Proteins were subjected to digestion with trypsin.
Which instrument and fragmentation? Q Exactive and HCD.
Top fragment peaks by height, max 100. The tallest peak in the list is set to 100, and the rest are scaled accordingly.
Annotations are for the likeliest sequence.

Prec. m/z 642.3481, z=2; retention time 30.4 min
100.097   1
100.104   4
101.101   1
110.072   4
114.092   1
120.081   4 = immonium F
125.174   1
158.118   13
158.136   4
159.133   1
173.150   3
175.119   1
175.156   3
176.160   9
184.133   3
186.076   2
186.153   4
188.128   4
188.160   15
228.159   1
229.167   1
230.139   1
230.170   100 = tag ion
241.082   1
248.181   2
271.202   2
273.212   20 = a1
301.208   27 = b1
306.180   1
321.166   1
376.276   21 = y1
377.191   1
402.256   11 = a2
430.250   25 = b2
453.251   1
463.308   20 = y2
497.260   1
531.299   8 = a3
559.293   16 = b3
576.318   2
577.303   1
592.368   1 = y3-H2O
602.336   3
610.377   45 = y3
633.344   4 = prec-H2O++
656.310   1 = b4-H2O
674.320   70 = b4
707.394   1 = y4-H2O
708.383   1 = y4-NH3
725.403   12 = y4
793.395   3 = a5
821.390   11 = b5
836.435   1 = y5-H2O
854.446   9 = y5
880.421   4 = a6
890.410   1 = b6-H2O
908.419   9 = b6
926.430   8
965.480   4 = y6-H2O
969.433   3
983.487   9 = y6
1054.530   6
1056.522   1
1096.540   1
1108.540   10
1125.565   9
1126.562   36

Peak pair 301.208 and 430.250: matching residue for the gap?
Spacing 129.042 -> glutamate (E), residue mass 129.043.

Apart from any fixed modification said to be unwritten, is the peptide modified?
Yes. What should be reported: a TMT 6/10/11-plex tag on the N-terminus and a TMT 6/10/11-plex tag on K7.

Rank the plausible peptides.
[TMT6plex]-AEEDFSK[TMT6plex] (confidence 99%)

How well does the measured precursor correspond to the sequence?
Calculated m/z 642.3478 implies an error of +0.4 ppm.

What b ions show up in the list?
b1, b2, b3, b4, b5 and b6.

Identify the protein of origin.
Bridging integrator 2 (Bin2, D3Z6Q9), residues 173 to 179.

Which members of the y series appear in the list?
y1, y2, y3, y4, y5 and y6.